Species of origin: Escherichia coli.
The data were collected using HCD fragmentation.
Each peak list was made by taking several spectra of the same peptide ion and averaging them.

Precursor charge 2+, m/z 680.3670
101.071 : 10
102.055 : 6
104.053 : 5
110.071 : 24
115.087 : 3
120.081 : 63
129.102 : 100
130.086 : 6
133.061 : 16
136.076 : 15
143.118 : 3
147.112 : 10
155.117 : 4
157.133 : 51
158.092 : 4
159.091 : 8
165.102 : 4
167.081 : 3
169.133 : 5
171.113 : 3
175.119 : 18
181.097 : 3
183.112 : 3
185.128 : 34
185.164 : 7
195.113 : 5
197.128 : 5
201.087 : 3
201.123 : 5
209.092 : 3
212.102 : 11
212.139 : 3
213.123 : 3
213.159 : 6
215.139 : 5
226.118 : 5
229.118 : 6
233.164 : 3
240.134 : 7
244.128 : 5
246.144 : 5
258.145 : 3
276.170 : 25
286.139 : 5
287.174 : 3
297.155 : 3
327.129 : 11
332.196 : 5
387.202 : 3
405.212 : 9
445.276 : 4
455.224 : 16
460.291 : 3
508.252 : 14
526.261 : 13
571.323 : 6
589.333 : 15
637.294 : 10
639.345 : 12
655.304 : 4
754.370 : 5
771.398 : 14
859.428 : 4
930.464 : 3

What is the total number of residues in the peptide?
Number of residues: 12.

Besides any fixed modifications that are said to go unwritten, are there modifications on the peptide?
The answer is no.

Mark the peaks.
102.055 = immonium E, 120.081 = immonium F, 133.061 = y1, 157.133 = a2, 185.128 = b2, 229.118 = y2-NH3, 246.144 = y2, 327.129 = PND internal, 332.196 = b3, 387.202 = FKE-H2O internal, 405.212 = FKE internal, 445.276 = y4, 455.224 = PNDK internal, 460.291 = b4, 526.261 = PNDKA internal, 571.323 = b5-H2O, 589.333 = b5, 639.345 = PNDKAL internal, 754.370 = y7-NH3, 771.398 = y7

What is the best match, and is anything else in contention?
{"ALFKEPNDKALN": "near certain, 99%"}

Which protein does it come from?
Glutamate/aspartate import solute-binding protein (gltI, P37902), residues 291 to 302.